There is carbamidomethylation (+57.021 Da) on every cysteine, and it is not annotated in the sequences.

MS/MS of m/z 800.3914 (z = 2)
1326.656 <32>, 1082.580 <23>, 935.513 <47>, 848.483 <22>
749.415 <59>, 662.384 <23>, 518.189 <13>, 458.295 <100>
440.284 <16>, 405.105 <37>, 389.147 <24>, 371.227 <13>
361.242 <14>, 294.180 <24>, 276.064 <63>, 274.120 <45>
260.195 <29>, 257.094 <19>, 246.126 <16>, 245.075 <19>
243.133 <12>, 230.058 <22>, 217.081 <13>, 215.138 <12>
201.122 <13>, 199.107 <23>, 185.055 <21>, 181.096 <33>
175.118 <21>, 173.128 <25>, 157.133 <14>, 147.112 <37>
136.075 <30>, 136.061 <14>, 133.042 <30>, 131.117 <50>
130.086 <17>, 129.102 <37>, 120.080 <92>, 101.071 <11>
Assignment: ICDEFSVSGFPTLK, probability 99%
PTMs: only the fixed ones
Formula: C72H110N16O23S
Calculated mass: 1598.7650 Da
Error: +2.0 ppm
Share of listed intensity explained: 75%
Bond coverage: 11 of 13
Stretches of unproven order: I1-C2, G9-F10
Assignments: [(147.112, "y1"), (260.195, "y2"), (361.242, "y3"), (458.295, "y4"), (662.384, "y6"), (749.415, "y7"), (848.483, "y8"), (935.513, "y9"), (1082.580, "y10"), (1326.656, "y12"), (274.120, "b2"), (389.147, "b3"), (518.189, "b4"), (129.102, "y1-H2O"), (130.086, "y1-NH3"), (440.284, "y4-H2O"), (246.126, "a2"), (181.096, "internal PT-H2O"), (199.107, "internal PT"), (215.138, "internal TL"), (217.081, "internal DE-CO"), (245.075, "internal DE"), (276.064, "internal CD"), (405.105, "internal CDE"), (120.080, "imm(F)"), (133.042, "imm(C(cam))")]

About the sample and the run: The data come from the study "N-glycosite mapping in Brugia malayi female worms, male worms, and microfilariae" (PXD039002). The sample analysed here came from Brugia malayi. The protein sample was treated with trypsin for digestion. Fragmentation was carried out by HCD, with Q Exactive as the instrument.